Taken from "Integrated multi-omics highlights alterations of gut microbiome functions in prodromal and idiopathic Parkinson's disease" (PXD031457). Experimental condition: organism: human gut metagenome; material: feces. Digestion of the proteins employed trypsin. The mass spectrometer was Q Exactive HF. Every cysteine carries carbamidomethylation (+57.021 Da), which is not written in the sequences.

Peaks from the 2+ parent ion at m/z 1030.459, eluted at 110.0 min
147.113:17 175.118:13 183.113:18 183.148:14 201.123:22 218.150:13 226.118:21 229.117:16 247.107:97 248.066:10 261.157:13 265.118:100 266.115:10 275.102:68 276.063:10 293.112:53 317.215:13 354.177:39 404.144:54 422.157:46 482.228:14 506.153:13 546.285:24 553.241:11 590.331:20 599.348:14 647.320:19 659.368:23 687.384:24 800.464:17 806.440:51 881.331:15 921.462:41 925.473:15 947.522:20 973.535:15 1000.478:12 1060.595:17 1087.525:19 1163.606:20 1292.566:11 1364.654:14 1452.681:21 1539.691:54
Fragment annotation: [(147.113, "y1 +K"), (218.150, "y2 +A"), (317.215, "y3 +V"), (546.285, "y5 +ND"), (659.368, "y6 +L"), (806.440, "y7 +F"), (921.462, "y8 +D"), (1163.606, "y10 +EL"), (1452.681, "y12 +CE"), (1539.691, "y13 +S"), (293.112, "b2 +EY"), (422.157, "b3 +E"), (201.123, "y2-NH3"), (275.102, "b2-H2O"), (404.144, "b3-H2O"), (265.118, "a2"), (229.117, "internal EV"), (248.066, "internal SC"), (261.157, "internal FL"), (506.153, "internal SCEE")]
Best candidate: EYEVSCEELDFLNDVAK, very strong, 99%
Calculated monoisotopic mass: 2058.9092 Da
Share of listed intensity explained: 58%
Stretches of unproven order: E1-Y2, C6-E7, E8-L9, N13-D14